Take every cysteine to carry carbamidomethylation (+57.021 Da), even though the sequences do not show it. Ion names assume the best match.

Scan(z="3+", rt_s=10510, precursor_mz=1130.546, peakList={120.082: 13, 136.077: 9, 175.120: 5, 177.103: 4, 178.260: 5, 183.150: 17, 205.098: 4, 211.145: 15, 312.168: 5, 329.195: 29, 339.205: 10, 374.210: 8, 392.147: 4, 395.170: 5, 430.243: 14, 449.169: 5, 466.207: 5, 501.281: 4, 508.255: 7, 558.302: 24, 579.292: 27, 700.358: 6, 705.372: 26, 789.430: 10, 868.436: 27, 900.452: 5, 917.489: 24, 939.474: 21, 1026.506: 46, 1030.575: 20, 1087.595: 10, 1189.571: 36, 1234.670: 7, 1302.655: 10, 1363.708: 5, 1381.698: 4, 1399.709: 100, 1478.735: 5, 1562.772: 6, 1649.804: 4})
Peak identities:
120.082  immonium F
136.077  immonium Y
175.120  y1
177.103  int GF-28
183.150  int PL-28
205.098  int GF
211.145  int PL
312.168  y3-17
329.195  y3
339.205  int PLQ
374.210  int YPL
392.147  int FED
395.170  int AGHE
430.243  y4
449.169  int GFED
501.281  y5
508.255  b5
558.302  y6
579.292  b6
700.358  y13(2+)
705.372  y7
789.430  b8
868.436  y8
917.489  b9
939.474  y9
1026.506  y10
1030.575  b10
1087.595  b11
1189.571  y11
1234.670  b12
1302.655  y12
1363.708  b13
1381.698  y13-18
1399.709  y13
1478.735  b14
1562.772  y14
1649.804  y15
Suggested sequence: LAGHEAPLQLGFEDFDSYPLYSAYFGATPGR
P(correct): 99%
PTMs: none
Molecular formula: C158H221N37O47
Monoisotopic mass: 3388.6041 Da
Intensity explained: 97%
Bond coverage: 23 of 30
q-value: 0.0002
From protein: Aldose 1-epimerase (galM, Q2K308)
Position in protein: 45-75
Species: Rhizobium etli
Precursor neutral mass: 3388.616 Da

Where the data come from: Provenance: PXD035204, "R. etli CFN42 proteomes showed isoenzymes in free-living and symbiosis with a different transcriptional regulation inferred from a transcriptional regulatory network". The biological material was derived from Rhizobium etli CFN 42. Sample conditions: strain: CFN42; material: bacteroids from root nodules; setting: symbiosis with Phaseolus vulgaris; time: 18 days post-inoculation. Digest: trypsin. Fragment spectra were generated by HCD and measured on LTQ.